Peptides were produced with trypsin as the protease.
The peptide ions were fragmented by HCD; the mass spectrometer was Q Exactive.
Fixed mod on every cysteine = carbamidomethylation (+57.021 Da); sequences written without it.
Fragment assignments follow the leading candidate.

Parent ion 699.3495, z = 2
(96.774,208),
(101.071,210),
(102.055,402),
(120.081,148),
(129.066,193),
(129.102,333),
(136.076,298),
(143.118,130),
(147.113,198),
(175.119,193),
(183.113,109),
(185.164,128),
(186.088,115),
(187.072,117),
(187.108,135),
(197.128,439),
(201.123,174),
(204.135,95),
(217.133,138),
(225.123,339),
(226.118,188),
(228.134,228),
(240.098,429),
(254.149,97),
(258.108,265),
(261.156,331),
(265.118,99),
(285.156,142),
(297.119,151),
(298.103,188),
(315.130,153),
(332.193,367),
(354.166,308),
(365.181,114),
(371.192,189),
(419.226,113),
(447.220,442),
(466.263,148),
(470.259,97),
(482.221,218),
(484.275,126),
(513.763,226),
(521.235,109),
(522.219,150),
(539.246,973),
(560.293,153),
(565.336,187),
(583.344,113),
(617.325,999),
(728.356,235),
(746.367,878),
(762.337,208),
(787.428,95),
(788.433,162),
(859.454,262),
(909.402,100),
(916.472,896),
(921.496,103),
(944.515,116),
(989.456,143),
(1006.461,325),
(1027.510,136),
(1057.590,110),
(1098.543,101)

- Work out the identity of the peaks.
  Q immonium (101.071); E immonium (102.055); y1-H2O (129.102); y1 (147.113); internal QG (186.088); internal EG (187.072); a2 (197.128); b2 (225.123); internal EQ-H2O (240.098); internal EQ (258.108); y2 (261.156); internal EQG-H2O (297.119); internal EQG (315.130); y3 (332.193); b3 (354.166); internal IEQ (371.192); y4 (447.220); b4 (482.221); y10-H2O 2+ (513.763); b5-H2O (521.235); b5-NH3 (522.219); b5 (539.246); y6 (617.325); y7-H2O (728.356); y7 (746.367); y8 (859.454); y9 (916.472); y10-NH3 (1027.510)

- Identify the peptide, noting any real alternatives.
  (pyro)-QIEQGLEGLDANK (99%)

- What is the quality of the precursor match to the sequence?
  Calculation gives m/z 699.3490, hence an error of +0.7 ppm.